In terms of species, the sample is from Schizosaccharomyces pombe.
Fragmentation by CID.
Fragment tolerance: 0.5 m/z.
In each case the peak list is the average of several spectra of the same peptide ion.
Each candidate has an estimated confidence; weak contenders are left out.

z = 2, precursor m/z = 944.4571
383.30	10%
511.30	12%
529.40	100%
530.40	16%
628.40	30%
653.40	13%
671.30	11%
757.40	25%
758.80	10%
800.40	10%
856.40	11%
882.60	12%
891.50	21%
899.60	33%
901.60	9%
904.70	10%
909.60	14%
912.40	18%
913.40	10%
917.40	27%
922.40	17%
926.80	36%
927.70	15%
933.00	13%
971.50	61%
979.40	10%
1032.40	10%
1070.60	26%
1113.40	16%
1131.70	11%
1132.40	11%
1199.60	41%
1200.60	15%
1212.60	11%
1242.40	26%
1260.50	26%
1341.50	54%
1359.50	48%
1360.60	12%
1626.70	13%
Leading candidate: ETEDTIEVDVEVPGIDK
Assignment confidence: firm
Chemical formula: C80H130N18O34
Intensity explained: 65%
Backbone bonds with an ion: 8 of 16
Protein's organism: Schizosaccharomyces pombe
Order taken from the database: E1-I6, P13-I15, D16-K17
Marked peaks: y5-H2O+ = 511.30, y5+ = 529.40, y5+ 13C = 530.40, y6+ = 628.40, b6-H2O+ = 671.30, y7+ = 757.40, b7-H2O+ = 800.40, y8+ = 856.40, b8+ = 917.40, y9+ = 971.50, b9+ = 1032.40, y10+ = 1070.60, b10-H2O+ = 1113.40, y11+ = 1199.60, y11+ 13C = 1200.60, b11+ = 1260.50, b12-H2O+ = 1341.50, b12+ = 1359.50, b12+ 13C = 1360.60, b15+ = 1626.70